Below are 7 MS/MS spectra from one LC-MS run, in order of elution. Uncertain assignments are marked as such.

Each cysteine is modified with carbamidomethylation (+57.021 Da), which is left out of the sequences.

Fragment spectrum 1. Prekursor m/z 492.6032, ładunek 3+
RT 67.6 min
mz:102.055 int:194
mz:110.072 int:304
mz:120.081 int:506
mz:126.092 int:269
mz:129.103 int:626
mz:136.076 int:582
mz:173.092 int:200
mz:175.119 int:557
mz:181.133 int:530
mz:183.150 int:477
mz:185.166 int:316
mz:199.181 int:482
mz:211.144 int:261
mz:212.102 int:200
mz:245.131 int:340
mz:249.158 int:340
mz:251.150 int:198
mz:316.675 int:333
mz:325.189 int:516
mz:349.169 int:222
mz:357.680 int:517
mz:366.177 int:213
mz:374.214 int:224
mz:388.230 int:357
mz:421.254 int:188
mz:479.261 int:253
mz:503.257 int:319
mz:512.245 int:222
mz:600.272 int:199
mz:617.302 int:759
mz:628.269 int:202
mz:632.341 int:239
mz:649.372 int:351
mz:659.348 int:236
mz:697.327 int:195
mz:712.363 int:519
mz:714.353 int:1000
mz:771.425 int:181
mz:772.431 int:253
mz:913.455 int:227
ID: (ac)-KIHIDLPNEQAR, probability 40%
Peak assignments:
mz:102.055 int:194 = immonium E
mz:110.072 int:304 = immonium H
mz:120.081 int:506 = unassigned
mz:126.092 int:269 = unassigned
mz:129.103 int:626 = unassigned
mz:136.076 int:582 = unassigned
mz:173.092 int:200 = unassigned
mz:175.119 int:557 = y1
mz:181.133 int:530 = unassigned
mz:183.150 int:477 = int LP-CO
mz:185.166 int:316 = unassigned
mz:199.181 int:482 = unassigned
mz:211.144 int:261 = int LP
mz:212.102 int:200 = int PN
mz:245.131 int:340 = unassigned
mz:249.158 int:340 = unassigned
mz:251.150 int:198 = int IH
mz:316.675 int:333 = b5-NH3 2+
mz:325.189 int:516 = b5 2+
mz:349.169 int:222 = y6-NH3 2+
mz:357.680 int:517 = y6 2+
mz:366.177 int:213 = int HID
mz:374.214 int:224 = y3
mz:388.230 int:357 = unassigned
mz:421.254 int:188 = b3
mz:479.261 int:253 = int IHID
mz:503.257 int:319 = y4
mz:512.245 int:222 = unassigned
mz:600.272 int:199 = y5-NH3
mz:617.302 int:759 = y5
mz:628.269 int:202 = unassigned
mz:632.341 int:239 = b5-NH3
mz:649.372 int:351 = b5
mz:659.348 int:236 = unassigned
mz:697.327 int:195 = y6-NH3
mz:712.363 int:519 = unassigned
mz:714.353 int:1000 = y6
mz:771.425 int:181 = unassigned
mz:772.431 int:253 = unassigned
mz:913.455 int:227 = unassigned

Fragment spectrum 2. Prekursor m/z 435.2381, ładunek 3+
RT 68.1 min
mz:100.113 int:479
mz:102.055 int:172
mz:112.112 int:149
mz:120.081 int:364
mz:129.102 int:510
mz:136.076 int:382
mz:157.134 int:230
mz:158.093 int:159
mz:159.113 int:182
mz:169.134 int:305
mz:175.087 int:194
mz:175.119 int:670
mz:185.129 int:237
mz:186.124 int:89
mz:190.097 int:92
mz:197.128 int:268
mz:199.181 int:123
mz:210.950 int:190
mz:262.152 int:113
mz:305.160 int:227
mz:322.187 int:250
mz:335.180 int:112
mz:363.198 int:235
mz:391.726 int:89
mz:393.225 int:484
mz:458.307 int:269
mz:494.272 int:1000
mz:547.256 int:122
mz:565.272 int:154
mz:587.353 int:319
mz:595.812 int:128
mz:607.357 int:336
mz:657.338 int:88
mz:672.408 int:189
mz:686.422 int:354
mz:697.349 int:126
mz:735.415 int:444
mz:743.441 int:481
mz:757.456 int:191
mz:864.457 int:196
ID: (+26)-IGDKEGALTAFR, probability 60%
Peak assignments:
mz:100.113 int:479 = unassigned
mz:102.055 int:172 = immonium E
mz:112.112 int:149 = a1
mz:120.081 int:364 = immonium F
mz:129.102 int:510 = unassigned
mz:136.076 int:382 = unassigned
mz:157.134 int:230 = int AL-CO
mz:158.093 int:159 = y1-NH3
mz:159.113 int:182 = unassigned
mz:169.134 int:305 = a2
mz:175.087 int:194 = unassigned
mz:175.119 int:670 = y1
mz:185.129 int:237 = int AL
mz:186.124 int:89 = unassigned
mz:190.097 int:92 = unassigned
mz:197.128 int:268 = b2
mz:199.181 int:123 = unassigned
mz:210.950 int:190 = unassigned
mz:262.152 int:113 = unassigned
mz:305.160 int:227 = y2-NH3
mz:322.187 int:250 = y2
mz:335.180 int:112 = unassigned
mz:363.198 int:235 = unassigned
mz:391.726 int:89 = unassigned
mz:393.225 int:484 = y3
mz:458.307 int:269 = unassigned
mz:494.272 int:1000 = y4
mz:547.256 int:122 = unassigned
mz:565.272 int:154 = unassigned
mz:587.353 int:319 = unassigned
mz:595.812 int:128 = unassigned
mz:607.357 int:336 = y5
mz:657.338 int:88 = unassigned
mz:672.408 int:189 = unassigned
mz:686.422 int:354 = unassigned
mz:697.349 int:126 = b7
mz:735.415 int:444 = y7
mz:743.441 int:481 = unassigned
mz:757.456 int:191 = unassigned
mz:864.457 int:196 = y8

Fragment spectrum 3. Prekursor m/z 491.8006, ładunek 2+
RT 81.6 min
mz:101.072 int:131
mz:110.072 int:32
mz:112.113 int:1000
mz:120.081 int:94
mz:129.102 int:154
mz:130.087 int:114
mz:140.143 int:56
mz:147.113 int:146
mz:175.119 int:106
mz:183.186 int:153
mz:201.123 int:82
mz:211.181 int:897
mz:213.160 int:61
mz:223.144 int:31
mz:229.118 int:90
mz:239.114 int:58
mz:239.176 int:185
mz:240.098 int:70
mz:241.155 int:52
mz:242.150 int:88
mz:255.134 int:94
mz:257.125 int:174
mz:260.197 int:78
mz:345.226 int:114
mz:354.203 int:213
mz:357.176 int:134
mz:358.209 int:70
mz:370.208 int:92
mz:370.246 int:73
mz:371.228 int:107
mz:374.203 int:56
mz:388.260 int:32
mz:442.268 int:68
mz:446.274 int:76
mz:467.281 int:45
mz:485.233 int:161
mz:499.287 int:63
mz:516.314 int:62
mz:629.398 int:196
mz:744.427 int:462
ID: (+26)-VLDLQQIK, probability 80%
Peak assignments:
mz:101.072 int:131 = immonium Q
mz:110.072 int:32 = unassigned
mz:112.113 int:1000 = unassigned
mz:120.081 int:94 = unassigned
mz:129.102 int:154 = y1-H2O
mz:130.087 int:114 = y1-NH3
mz:140.143 int:56 = unassigned
mz:147.113 int:146 = y1
mz:175.119 int:106 = unassigned
mz:183.186 int:153 = unassigned
mz:201.123 int:82 = int LD-CO
mz:211.181 int:897 = a2
mz:213.160 int:61 = unassigned
mz:223.144 int:31 = unassigned
mz:229.118 int:90 = int LD
mz:239.114 int:58 = unassigned
mz:239.176 int:185 = b2
mz:240.098 int:70 = unassigned
mz:241.155 int:52 = unassigned
mz:242.150 int:88 = int LQ
mz:255.134 int:94 = unassigned
mz:257.125 int:174 = int QQ
mz:260.197 int:78 = y2
mz:345.226 int:114 = unassigned
mz:354.203 int:213 = b3
mz:357.176 int:134 = int DLQ
mz:358.209 int:70 = unassigned
mz:370.208 int:92 = int LQQ
mz:370.246 int:73 = y3-H2O
mz:371.228 int:107 = y3-NH3
mz:374.203 int:56 = unassigned
mz:388.260 int:32 = y3
mz:442.268 int:68 = unassigned
mz:446.274 int:76 = unassigned
mz:467.281 int:45 = unassigned
mz:485.233 int:161 = int DLQQ
mz:499.287 int:63 = y4-NH3
mz:516.314 int:62 = y4
mz:629.398 int:196 = y5
mz:744.427 int:462 = y6

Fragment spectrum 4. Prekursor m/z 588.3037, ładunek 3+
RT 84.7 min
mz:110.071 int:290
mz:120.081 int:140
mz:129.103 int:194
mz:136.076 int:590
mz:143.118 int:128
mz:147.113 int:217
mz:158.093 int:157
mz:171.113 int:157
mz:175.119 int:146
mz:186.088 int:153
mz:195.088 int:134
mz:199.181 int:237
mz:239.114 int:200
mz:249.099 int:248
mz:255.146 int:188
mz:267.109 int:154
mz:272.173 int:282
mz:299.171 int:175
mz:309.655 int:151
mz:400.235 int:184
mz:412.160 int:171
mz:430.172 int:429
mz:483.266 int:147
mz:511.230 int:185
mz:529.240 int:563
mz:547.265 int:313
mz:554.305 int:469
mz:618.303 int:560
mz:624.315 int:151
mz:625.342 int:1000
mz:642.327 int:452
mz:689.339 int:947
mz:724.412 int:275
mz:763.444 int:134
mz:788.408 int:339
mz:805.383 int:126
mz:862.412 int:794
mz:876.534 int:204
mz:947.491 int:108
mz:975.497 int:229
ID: (ac)-SHYVLYGLVAAM(ox)QPR, probability 90%
Peak assignments:
mz:110.071 int:290 = immonium H
mz:120.081 int:140 = unassigned
mz:129.103 int:194 = unassigned
mz:136.076 int:590 = immonium Y
mz:143.118 int:128 = int GL-CO
mz:147.113 int:217 = unassigned
mz:158.093 int:157 = y1-NH3
mz:171.113 int:157 = int GL
mz:175.119 int:146 = y1
mz:186.088 int:153 = unassigned
mz:195.088 int:134 = unassigned
mz:199.181 int:237 = unassigned
mz:239.114 int:200 = a2
mz:249.099 int:248 = b2-H2O
mz:255.146 int:188 = y2-NH3
mz:267.109 int:154 = b2
mz:272.173 int:282 = y2
mz:299.171 int:175 = unassigned
mz:309.655 int:151 = y5 2+
mz:400.235 int:184 = y3
mz:412.160 int:171 = b3-H2O
mz:430.172 int:429 = b3
mz:483.266 int:147 = y4-CH4SO
mz:511.230 int:185 = b4-H2O
mz:529.240 int:563 = b4
mz:547.265 int:313 = y4
mz:554.305 int:469 = y5-CH4SO
mz:618.303 int:560 = y5
mz:624.315 int:151 = b5-H2O
mz:625.342 int:1000 = y6-CH4SO
mz:642.327 int:452 = b5
mz:689.339 int:947 = y6
mz:724.412 int:275 = y7-CH4SO
mz:763.444 int:134 = unassigned
mz:788.408 int:339 = y7
mz:805.383 int:126 = b6
mz:862.412 int:794 = b7
mz:876.534 int:204 = unassigned
mz:947.491 int:108 = unassigned
mz:975.497 int:229 = b8

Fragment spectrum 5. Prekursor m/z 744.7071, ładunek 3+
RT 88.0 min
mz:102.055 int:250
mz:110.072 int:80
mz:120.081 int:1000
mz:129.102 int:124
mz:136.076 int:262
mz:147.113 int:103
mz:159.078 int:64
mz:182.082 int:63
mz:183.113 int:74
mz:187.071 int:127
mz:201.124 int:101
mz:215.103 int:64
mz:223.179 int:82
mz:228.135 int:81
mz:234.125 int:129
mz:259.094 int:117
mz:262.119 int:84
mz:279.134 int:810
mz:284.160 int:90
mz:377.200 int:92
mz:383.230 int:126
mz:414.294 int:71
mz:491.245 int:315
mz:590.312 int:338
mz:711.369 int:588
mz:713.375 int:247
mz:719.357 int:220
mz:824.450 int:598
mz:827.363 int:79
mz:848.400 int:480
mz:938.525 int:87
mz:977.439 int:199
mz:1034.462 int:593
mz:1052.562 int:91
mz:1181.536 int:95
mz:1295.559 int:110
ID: (+26)-EKVNVDIINFGEEEVNTEK, probability 85%
Peak assignments:
mz:102.055 int:250 = immonium E
mz:110.072 int:80 = unassigned
mz:120.081 int:1000 = immonium F
mz:129.102 int:124 = y1-H2O
mz:136.076 int:262 = unassigned
mz:147.113 int:103 = y1
mz:159.078 int:64 = int GE-CO
mz:182.082 int:63 = unassigned
mz:183.113 int:74 = b3-H2O 2+
mz:187.071 int:127 = int GE
mz:201.124 int:101 = unassigned
mz:215.103 int:64 = int VD
mz:223.179 int:82 = unassigned
mz:228.135 int:81 = int IN
mz:234.125 int:129 = int NF-CO
mz:259.094 int:117 = int EE
mz:262.119 int:84 = int NF
mz:279.134 int:810 = unassigned
mz:284.160 int:90 = b2
mz:377.200 int:92 = y3
mz:383.230 int:126 = b3
mz:414.294 int:71 = unassigned
mz:491.245 int:315 = y4
mz:590.312 int:338 = y5
mz:711.369 int:588 = b6
mz:713.375 int:247 = unassigned
mz:719.357 int:220 = y6
mz:824.450 int:598 = b7
mz:827.363 int:79 = unassigned
mz:848.400 int:480 = y7
mz:938.525 int:87 = unassigned
mz:977.439 int:199 = y8
mz:1034.462 int:593 = y9
mz:1052.562 int:91 = unassigned
mz:1181.536 int:95 = y10
mz:1295.559 int:110 = y11

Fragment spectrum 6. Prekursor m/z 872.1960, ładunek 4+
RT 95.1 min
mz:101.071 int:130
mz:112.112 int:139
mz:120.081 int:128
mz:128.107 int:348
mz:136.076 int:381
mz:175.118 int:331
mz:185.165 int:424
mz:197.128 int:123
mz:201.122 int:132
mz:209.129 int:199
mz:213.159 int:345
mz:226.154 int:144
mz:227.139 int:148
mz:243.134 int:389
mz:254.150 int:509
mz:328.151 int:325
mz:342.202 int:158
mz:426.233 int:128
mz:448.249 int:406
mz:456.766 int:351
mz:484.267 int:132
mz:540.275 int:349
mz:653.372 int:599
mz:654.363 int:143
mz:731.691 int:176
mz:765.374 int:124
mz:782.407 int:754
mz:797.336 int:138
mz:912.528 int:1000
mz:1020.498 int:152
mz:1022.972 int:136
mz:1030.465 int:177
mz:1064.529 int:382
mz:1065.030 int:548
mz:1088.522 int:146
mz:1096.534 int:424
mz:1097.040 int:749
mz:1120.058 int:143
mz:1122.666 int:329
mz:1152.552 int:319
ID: (+26)-LNATNIELATVQPGQNFHM(ox)FTKEELEEVIK, probability 30%; else (+26)-LNATNIELATVQP(ox)GQNFHMFTKEELEEVIK, probability 10%
Peak assignments under the best match:
mz:101.071 int:130 = immonium Q
mz:112.112 int:139 = a1
mz:120.081 int:128 = immonium F
mz:128.107 int:348 = unassigned
mz:136.076 int:381 = unassigned
mz:175.118 int:331 = unassigned
mz:185.165 int:424 = unassigned
mz:197.128 int:123 = unassigned
mz:201.122 int:132 = unassigned
mz:209.129 int:199 = unassigned
mz:213.159 int:345 = unassigned
mz:226.154 int:144 = a2
mz:227.139 int:148 = unassigned
mz:243.134 int:389 = unassigned
mz:254.150 int:509 = b2
mz:328.151 int:325 = unassigned
mz:342.202 int:158 = int EVI
mz:426.233 int:128 = b4
mz:448.249 int:406 = unassigned
mz:456.766 int:351 = unassigned
mz:484.267 int:132 = unassigned
mz:540.275 int:349 = b5
mz:653.372 int:599 = unassigned
mz:654.363 int:143 = unassigned
mz:731.691 int:176 = unassigned
mz:765.374 int:124 = b7-NH3
mz:782.407 int:754 = b7
mz:797.336 int:138 = unassigned
mz:912.528 int:1000 = unassigned
mz:1020.498 int:152 = unassigned
mz:1022.972 int:136 = unassigned
mz:1030.465 int:177 = unassigned
mz:1064.529 int:382 = unassigned
mz:1065.030 int:548 = unassigned
mz:1088.522 int:146 = unassigned
mz:1096.534 int:424 = y18 2+
mz:1097.040 int:749 = y18 2+ isotope
mz:1120.058 int:143 = unassigned
mz:1122.666 int:329 = unassigned
mz:1152.552 int:319 = unassigned

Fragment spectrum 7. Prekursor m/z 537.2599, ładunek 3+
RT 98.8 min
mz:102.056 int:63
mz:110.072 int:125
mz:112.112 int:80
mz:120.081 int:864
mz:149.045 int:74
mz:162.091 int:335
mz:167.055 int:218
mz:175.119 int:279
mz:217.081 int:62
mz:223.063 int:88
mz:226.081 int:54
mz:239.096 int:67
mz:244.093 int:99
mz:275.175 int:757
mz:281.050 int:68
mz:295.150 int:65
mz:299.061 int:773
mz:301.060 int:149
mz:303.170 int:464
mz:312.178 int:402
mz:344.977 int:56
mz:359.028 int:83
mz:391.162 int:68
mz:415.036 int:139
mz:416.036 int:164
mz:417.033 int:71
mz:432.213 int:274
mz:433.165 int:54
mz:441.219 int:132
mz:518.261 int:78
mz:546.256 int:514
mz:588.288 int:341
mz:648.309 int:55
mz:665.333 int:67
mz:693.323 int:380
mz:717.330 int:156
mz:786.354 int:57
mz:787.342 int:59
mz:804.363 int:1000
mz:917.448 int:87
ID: (+26)-LYENFISEFEHR, probability 90%
Peak assignments:
mz:102.056 int:63 = immonium E
mz:110.072 int:125 = immonium H
mz:112.112 int:80 = a1
mz:120.081 int:864 = immonium F
mz:149.045 int:74 = unassigned
mz:162.091 int:335 = unassigned
mz:167.055 int:218 = unassigned
mz:175.119 int:279 = y1
mz:217.081 int:62 = int SE
mz:223.063 int:88 = unassigned
mz:226.081 int:54 = int EN-H2O
mz:239.096 int:67 = unassigned
mz:244.093 int:99 = int EN
mz:275.175 int:757 = a2
mz:281.050 int:68 = unassigned
mz:295.150 int:65 = y2-NH3
mz:299.061 int:773 = unassigned
mz:301.060 int:149 = unassigned
mz:303.170 int:464 = b2
mz:312.178 int:402 = y2
mz:344.977 int:56 = unassigned
mz:359.028 int:83 = unassigned
mz:391.162 int:68 = int ENF
mz:415.036 int:139 = unassigned
mz:416.036 int:164 = unassigned
mz:417.033 int:71 = unassigned
mz:432.213 int:274 = b3
mz:433.165 int:54 = unassigned
mz:441.219 int:132 = y3
mz:518.261 int:78 = a4
mz:546.256 int:514 = b4
mz:588.288 int:341 = y4
mz:648.309 int:55 = unassigned
mz:665.333 int:67 = a5
mz:693.323 int:380 = b5
mz:717.330 int:156 = y5
mz:786.354 int:57 = y6-H2O
mz:787.342 int:59 = y6-NH3
mz:804.363 int:1000 = y6
mz:917.448 int:87 = y7

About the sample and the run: The material is from Homo sapiens. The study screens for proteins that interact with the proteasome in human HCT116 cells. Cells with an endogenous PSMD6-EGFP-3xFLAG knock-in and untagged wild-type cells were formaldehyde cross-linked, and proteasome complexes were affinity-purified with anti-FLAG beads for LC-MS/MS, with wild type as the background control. Formaldehyde cross-linking, lysis with bortezomib, anti-FLAG agarose pull-down, 3xFLAG peptide elution, decrosslinking in LDS buffer, short SDS-PAGE, in-gel trypsin digestion, LC-MS/MS on Q Exactive. Protease: trypsin. MS instrument: Q Exactive | fragmentation: HCD.